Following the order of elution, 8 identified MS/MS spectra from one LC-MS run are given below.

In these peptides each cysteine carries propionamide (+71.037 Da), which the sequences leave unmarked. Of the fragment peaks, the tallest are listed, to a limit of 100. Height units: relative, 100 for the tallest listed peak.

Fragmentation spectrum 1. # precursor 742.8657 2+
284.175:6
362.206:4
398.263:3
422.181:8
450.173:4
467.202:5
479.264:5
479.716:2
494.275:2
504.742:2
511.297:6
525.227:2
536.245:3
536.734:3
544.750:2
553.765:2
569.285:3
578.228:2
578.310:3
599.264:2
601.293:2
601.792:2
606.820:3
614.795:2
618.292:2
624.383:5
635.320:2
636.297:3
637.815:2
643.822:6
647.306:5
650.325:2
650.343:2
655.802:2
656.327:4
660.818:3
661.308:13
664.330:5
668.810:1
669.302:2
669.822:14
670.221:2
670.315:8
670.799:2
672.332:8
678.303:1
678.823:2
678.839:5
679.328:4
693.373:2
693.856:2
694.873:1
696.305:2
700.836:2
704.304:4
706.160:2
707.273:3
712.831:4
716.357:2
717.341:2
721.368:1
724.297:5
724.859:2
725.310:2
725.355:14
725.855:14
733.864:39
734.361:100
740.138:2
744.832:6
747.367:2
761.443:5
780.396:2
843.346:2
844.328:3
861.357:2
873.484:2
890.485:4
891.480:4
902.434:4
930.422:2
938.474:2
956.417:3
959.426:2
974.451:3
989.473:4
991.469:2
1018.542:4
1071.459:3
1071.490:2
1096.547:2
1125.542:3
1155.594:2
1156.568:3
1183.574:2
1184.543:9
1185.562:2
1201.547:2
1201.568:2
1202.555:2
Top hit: QGSGHQEHINIHK (0.99)
Calculated monoisotopic mass: 1483.7280 Da
Bonds covered: 12 of 12
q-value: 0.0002
Residues the ladder does not order: none
Fragment assignments: [(284.175, "y2"), (422.181, "b8-H2O²⁺"), (450.173, "b5-NH3"), (467.202, "b5"), (494.275, "y4-NH3"), (511.297, "y4"), (544.750, "b10²⁺"), (578.228, "b6-NH3"), (578.310, "y9²⁺"), (601.293, "b11²⁺"), (601.792, "b11²⁺ 13C"), (606.820, "y10²⁺"), (624.383, "y5"), (650.325, "y11²⁺"), (660.818, "b12-H2O²⁺"), (661.308, "b12-NH3²⁺"), (669.822, "b12²⁺"), (678.839, "y12²⁺"), (696.305, "a7"), (707.273, "b7-NH3"), (724.297, "b7"), (733.864, "precursor-H2O²⁺"), (734.361, "precursor-NH3²⁺"), (761.443, "y6"), (843.346, "b8-H2O"), (844.328, "b8-NH3"), (861.357, "b8"), (890.485, "y7"), (956.417, "b9-H2O"), (974.451, "b9"), (1018.542, "y8"), (1071.459, "b10-NH3"), (1155.594, "y9"), (1183.574, "b11-H2O"), (1184.543, "b11-NH3"), (1201.568, "b11")]

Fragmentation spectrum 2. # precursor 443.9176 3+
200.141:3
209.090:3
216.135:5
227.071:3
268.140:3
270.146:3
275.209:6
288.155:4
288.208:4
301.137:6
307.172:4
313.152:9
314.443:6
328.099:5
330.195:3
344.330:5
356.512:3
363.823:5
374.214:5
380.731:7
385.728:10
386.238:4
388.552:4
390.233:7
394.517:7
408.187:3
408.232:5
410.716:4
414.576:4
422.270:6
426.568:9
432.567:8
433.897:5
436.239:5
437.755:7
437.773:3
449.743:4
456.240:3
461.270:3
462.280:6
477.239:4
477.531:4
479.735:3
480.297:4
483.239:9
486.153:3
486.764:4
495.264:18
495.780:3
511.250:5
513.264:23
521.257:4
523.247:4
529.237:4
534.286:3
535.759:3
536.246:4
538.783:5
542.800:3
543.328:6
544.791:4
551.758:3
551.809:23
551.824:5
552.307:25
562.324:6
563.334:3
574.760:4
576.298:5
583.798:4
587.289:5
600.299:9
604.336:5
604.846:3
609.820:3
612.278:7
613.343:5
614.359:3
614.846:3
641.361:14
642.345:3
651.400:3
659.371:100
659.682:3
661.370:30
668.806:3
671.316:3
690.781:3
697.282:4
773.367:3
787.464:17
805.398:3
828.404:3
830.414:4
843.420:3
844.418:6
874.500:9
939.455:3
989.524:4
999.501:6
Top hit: NILDSKPTAN[Deamidated]KK (0.98)
Calculated monoisotopic mass: 1328.7300 Da
Bonds covered: 9 of 11
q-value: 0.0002
Residues the ladder does not order: N1-I2
Fragment assignments: [(200.141, "a2"), (270.146, "internal PTA"), (275.209, "y2"), (330.195, "y6²⁺"), (385.728, "y7-NH3²⁺"), (390.233, "y3"), (437.755, "y8²⁺"), (456.240, "b4"), (461.270, "y4"), (495.264, "y9²⁺"), (513.264, "internal PTAN[Deamidated]K"), (542.800, "y10-H2O²⁺"), (551.809, "y10²⁺"), (552.307, "y10²⁺ 13C"), (562.324, "y5"), (583.798, "b11-NH3²⁺"), (641.361, "y6-H2O"), (642.345, "y6-NH3"), (659.371, "y6"), (787.464, "y7"), (874.500, "y8"), (989.524, "y9")]

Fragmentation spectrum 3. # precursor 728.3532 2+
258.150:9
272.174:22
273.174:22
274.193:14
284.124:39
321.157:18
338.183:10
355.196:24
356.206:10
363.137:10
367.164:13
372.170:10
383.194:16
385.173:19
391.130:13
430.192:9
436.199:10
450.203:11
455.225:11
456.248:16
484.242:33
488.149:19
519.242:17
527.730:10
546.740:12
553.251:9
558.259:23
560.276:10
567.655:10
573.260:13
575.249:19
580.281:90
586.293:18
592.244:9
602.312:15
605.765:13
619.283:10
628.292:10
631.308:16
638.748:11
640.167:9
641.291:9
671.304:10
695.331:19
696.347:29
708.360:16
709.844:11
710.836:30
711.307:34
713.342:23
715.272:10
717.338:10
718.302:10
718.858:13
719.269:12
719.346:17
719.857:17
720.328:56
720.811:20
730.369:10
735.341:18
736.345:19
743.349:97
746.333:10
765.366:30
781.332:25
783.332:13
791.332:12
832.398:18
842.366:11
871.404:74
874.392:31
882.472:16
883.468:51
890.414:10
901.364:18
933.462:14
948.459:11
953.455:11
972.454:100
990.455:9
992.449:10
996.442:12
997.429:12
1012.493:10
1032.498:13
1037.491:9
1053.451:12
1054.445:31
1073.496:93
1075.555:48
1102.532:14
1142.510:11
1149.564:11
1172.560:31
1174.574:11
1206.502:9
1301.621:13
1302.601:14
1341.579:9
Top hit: GPEVTTQYGGQYR (0.99)
Calculated monoisotopic mass: 1454.6790 Da
Bonds covered: 9 of 12
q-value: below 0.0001
Residues the ladder does not order: G1-P2, Y12-R13
Fragment assignments: [(284.124, "b3"), (321.157, "y2-NH3"), (338.183, "y2"), (355.196, "a4"), (372.170, "y6²⁺"), (383.194, "b4"), (436.199, "y7²⁺"), (456.248, "a5"), (484.242, "b5"), (580.281, "y5"), (695.331, "b7-H2O"), (713.342, "b7"), (719.346, "precursor-H2O²⁺"), (743.349, "y6"), (871.404, "y7"), (972.454, "y8"), (990.455, "b10"), (1073.496, "y9"), (1172.560, "y10"), (1301.621, "y11")]

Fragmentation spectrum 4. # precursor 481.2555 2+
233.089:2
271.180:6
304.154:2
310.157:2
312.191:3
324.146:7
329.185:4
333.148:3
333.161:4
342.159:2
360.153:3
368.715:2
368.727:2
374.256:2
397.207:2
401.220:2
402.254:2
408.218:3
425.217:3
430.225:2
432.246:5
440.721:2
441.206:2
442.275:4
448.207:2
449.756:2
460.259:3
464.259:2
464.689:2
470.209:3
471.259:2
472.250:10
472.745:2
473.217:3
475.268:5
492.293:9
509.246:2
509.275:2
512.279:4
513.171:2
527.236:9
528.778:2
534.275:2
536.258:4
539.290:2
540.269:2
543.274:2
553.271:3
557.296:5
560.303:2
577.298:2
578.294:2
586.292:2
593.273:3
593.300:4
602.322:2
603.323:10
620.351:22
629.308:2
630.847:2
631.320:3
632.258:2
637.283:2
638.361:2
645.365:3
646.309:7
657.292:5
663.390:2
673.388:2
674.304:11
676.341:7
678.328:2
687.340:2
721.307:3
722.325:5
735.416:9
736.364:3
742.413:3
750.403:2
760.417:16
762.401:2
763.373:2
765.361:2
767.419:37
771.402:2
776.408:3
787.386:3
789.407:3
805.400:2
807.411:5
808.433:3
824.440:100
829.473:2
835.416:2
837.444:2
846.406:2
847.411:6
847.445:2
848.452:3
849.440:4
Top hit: HGFQGFLR (0.99)
Calculated monoisotopic mass: 960.4930 Da
Bonds covered: 7 of 7
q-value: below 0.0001
Residues the ladder does not order: none
Fragment assignments: [(271.180, "y2-NH3"), (324.146, "b3-H2O"), (342.159, "b3"), (470.209, "b4"), (472.250, "precursor-H2O²⁺"), (472.745, "precursor-NH3²⁺"), (475.268, "y4-NH3"), (492.293, "y4"), (527.236, "b5"), (603.323, "y5-NH3"), (620.351, "y5"), (646.309, "a6"), (674.304, "b6"), (767.419, "y6"), (787.386, "b7"), (807.411, "y7-NH3"), (824.440, "y7")]

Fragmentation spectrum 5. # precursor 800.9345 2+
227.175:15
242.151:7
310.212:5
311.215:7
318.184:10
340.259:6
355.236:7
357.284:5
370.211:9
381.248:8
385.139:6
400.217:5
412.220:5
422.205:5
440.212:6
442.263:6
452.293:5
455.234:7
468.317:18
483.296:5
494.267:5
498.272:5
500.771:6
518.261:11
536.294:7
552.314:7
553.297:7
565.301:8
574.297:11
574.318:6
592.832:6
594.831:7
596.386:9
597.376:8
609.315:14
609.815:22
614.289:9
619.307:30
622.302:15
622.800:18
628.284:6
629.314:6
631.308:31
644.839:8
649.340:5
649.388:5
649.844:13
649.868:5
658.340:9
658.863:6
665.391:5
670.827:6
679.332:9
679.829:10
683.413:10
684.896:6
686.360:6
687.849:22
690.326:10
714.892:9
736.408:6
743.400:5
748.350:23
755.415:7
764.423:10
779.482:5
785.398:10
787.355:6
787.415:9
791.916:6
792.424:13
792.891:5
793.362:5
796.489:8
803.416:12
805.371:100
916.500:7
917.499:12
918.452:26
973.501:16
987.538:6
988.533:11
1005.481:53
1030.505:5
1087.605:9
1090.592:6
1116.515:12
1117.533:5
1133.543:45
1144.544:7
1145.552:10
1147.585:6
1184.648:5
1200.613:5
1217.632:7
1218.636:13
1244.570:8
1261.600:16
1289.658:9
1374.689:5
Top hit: LLLQQSIGETN[Deamidated]VER (0.90)
Calculated monoisotopic mass: 1599.8468 Da
Bonds covered: 9 of 13
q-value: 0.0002
Residues the ladder does not order: N11-R14
Fragment assignments: [(227.175, "b2"), (242.151, "internal LQ"), (340.259, "b3"), (355.236, "internal LLQ"), (370.211, "internal LQQ"), (468.317, "b4"), (483.296, "internal LLQQ"), (518.261, "y4"), (596.386, "b5"), (619.307, "y5"), (622.302, "y11-H2O²⁺"), (622.800, "y11-NH3²⁺"), (631.308, "y11²⁺"), (665.391, "b6-H2O"), (679.332, "y12-NH3²⁺"), (679.829, "y12-NH3²⁺ 13C"), (683.413, "b6"), (687.849, "y12²⁺"), (748.350, "y6"), (779.482, "b7-NH3"), (787.355, "y7-H2O"), (791.916, "precursor-H2O²⁺"), (792.424, "precursor-NH3²⁺"), (796.489, "b7"), (805.371, "y7"), (918.452, "y8"), (1005.481, "y9"), (1116.515, "y10-NH3"), (1133.543, "y10"), (1244.570, "y11-NH3"), (1261.600, "y11"), (1374.689, "y12")]

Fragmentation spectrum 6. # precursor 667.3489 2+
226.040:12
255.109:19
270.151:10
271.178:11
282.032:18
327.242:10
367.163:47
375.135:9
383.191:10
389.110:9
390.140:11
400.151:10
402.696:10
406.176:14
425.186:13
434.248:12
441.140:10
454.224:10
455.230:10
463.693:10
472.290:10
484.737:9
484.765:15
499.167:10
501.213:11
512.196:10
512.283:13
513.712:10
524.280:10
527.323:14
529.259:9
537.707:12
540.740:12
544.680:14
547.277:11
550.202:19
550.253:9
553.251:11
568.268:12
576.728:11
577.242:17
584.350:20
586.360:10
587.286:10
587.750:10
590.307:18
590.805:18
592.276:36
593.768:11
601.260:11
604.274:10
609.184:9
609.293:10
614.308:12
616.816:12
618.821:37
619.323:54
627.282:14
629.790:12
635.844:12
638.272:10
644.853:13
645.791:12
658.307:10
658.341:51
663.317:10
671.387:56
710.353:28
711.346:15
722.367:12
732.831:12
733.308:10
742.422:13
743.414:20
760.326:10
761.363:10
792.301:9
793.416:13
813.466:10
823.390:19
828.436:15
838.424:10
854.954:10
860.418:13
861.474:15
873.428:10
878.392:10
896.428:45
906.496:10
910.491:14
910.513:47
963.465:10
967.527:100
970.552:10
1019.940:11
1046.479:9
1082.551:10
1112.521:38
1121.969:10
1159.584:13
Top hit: PGPDGPAASGPAAIR (0.99)
Calculated monoisotopic mass: 1332.6786 Da
Bonds covered: 12 of 14
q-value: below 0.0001
Residues the ladder does not order: P11-A13
Fragment assignments: [(271.178, "y2-NH3"), (367.163, "b4"), (406.176, "b5-H2O"), (527.323, "y5"), (584.350, "y6"), (590.307, "y13²⁺"), (590.805, "y13²⁺ 13C"), (592.276, "b7"), (618.821, "y14²⁺"), (619.323, "y14²⁺ 13C"), (658.341, "precursor-H2O²⁺"), (663.317, "b8"), (671.387, "y7"), (742.422, "y8"), (813.466, "y9"), (910.513, "y10"), (967.527, "y11"), (1046.479, "b13"), (1082.551, "y12"), (1159.584, "b14")]

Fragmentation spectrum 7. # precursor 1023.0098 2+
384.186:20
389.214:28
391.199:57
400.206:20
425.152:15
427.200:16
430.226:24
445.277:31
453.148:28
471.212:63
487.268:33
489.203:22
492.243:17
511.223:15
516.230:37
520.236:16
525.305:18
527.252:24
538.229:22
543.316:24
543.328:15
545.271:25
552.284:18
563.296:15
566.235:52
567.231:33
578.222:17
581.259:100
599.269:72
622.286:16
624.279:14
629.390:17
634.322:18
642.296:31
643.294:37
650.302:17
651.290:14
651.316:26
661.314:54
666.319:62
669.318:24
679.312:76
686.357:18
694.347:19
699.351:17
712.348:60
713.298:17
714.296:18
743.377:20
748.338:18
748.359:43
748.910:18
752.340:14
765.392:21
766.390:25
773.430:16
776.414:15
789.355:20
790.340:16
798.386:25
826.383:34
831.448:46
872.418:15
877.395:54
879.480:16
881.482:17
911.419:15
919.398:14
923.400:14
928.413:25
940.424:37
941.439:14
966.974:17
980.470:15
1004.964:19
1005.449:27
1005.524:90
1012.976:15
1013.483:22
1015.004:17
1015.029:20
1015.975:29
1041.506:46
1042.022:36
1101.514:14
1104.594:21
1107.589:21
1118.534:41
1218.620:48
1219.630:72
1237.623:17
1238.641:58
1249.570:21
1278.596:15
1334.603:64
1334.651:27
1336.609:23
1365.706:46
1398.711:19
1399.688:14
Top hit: ICDYLFNVSDSSALNLAK as its M+1 isotope (0.90)
Calculated monoisotopic mass: 2042.9983 Da
Bonds covered: 7 of 17
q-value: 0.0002
Residues the ladder does not order: I1-Y4, S9-S12, A13-L14, N15-K18
Fragment assignments: [(445.277, "y4"), (566.235, "b4"), (629.390, "y6"), (651.316, "a5"), (679.312, "b5"), (798.386, "a6"), (826.383, "b6"), (923.400, "b7-NH3"), (940.424, "b7"), (1005.524, "y10"), (1104.594, "y11"), (1218.620, "y12"), (1219.630, "y12 13C"), (1365.706, "y13")]

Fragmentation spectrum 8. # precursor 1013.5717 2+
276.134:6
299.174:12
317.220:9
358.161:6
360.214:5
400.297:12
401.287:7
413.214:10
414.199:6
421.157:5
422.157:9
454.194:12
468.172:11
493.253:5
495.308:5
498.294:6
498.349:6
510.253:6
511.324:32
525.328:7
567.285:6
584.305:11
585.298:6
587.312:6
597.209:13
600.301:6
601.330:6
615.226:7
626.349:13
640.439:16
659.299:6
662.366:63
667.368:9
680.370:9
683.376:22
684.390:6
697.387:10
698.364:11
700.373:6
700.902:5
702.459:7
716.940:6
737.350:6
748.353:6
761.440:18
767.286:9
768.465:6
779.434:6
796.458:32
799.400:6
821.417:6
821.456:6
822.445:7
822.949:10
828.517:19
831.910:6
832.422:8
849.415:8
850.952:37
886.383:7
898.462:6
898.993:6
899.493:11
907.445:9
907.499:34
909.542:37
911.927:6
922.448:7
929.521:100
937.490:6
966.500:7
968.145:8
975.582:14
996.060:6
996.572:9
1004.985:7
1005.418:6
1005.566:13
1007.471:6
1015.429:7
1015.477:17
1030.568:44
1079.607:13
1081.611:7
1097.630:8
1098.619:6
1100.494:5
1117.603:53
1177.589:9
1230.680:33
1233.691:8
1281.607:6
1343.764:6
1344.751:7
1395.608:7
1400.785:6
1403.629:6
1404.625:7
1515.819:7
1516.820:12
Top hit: LVIGQN[Deamidated]GILSTPAVSCIIR (0.99)
Calculated monoisotopic mass: 2025.1292 Da
Bonds covered: 13 of 18
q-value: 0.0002
Residues the ladder does not order: L1-V2, P12-A13, S15-C16, I17-R19
Fragment assignments: [(299.174, "internal IGQ"), (401.287, "y3"), (414.199, "internal IGQN[Deamidated]"), (511.324, "b5"), (626.349, "b6"), (662.366, "y5"), (683.376, "b7"), (700.902, "y13²⁺"), (761.440, "y6"), (768.465, "a8"), (779.434, "b8-NH3"), (796.458, "b8"), (822.445, "y15²⁺"), (822.949, "y15²⁺ 13C"), (850.952, "y16²⁺"), (898.993, "y17-NH3²⁺"), (899.493, "y17-NH3²⁺ 13C"), (907.499, "y17²⁺"), (909.542, "b9"), (929.521, "y8"), (996.572, "b10"), (1030.568, "y9"), (1079.607, "b11-H2O"), (1097.630, "b11"), (1117.603, "y10"), (1230.680, "y11"), (1343.764, "y12"), (1400.785, "y13"), (1515.819, "y14"), (1516.820, "y14 13C")]

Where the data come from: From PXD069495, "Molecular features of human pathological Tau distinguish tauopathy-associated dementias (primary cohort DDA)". The material is from Homo sapiens. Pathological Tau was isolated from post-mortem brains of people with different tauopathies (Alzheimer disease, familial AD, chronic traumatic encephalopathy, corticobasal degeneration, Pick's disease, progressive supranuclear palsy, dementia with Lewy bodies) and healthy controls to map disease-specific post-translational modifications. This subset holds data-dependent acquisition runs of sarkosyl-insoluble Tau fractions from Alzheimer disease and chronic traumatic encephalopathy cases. The proteins had been digested by trypsin. The instrument in this experiment was timsTOF Pro.